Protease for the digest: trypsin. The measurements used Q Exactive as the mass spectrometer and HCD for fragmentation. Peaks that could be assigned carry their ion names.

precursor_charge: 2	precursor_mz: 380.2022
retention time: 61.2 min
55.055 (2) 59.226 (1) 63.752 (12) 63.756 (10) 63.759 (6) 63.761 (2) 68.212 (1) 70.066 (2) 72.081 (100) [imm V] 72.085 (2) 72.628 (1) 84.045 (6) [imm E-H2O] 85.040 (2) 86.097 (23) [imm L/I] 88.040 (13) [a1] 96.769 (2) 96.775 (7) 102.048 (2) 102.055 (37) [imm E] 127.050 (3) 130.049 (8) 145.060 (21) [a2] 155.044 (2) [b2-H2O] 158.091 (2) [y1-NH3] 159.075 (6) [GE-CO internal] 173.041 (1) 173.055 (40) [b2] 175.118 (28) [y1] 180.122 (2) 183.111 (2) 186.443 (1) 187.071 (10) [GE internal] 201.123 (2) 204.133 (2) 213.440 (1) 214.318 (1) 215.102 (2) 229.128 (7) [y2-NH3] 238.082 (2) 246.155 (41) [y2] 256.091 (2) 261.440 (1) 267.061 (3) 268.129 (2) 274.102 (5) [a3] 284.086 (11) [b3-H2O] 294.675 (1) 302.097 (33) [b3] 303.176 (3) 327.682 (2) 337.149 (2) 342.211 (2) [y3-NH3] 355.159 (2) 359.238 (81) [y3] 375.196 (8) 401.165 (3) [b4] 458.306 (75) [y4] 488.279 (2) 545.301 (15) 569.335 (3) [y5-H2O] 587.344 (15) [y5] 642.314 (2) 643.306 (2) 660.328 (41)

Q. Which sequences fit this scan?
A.
- DGEVIAR (98%)

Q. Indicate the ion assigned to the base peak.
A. m/z 72.081 is due to imm V, that is, the immonium ion of valine.

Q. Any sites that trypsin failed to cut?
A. Missed cleavages: none.

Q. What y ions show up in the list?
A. y1, y2, y3, y4 and y5.